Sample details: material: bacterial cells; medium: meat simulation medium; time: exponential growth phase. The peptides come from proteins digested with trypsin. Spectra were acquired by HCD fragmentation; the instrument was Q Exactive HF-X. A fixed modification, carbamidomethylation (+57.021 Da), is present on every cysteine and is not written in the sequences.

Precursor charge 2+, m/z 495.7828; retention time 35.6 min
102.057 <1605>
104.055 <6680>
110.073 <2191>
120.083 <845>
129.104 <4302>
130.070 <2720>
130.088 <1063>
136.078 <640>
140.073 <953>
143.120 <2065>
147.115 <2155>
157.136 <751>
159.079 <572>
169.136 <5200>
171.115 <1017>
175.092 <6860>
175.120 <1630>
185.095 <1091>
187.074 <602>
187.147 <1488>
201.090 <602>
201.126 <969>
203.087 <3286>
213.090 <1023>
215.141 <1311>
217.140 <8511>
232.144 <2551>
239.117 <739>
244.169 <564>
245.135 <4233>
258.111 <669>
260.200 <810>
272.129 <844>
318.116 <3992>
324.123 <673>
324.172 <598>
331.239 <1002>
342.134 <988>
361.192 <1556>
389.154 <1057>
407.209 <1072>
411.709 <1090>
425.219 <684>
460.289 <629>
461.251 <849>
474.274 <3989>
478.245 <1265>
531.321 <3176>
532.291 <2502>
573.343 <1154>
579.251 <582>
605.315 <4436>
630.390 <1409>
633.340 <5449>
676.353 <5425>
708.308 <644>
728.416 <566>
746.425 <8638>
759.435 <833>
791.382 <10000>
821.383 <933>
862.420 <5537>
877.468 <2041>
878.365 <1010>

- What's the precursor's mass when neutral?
  Computed: 989.551 Da. Method: (m/z − 1.00728) × 2.

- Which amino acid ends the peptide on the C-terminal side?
  Arginine, symbol R.

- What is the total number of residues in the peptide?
  9 residues.

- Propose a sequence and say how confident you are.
  IMLTAQTGR
Probability correct: 99%
Lower-ranked matches: none

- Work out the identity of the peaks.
  104.055: imm(M) | 175.120: y1 | 217.140: a2 | 232.144: y2 | 245.135: b2 | 461.251: y4 | 532.291: y5 | 633.340: y6 | 728.416: y7-H2O | 746.425: y7 | 877.468: y8

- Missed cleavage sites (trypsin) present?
  The peptide contains none.

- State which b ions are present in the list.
  b2.

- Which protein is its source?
  Veg family protein (CKN69_09100, A0A2R8A3H6, Carnobacterium divergens), residues 20 to 28; the same sequence is also encoded elsewhere (other genes: 1).

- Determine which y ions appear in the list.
  y1, y2, y4, y5, y6, y7 and y8.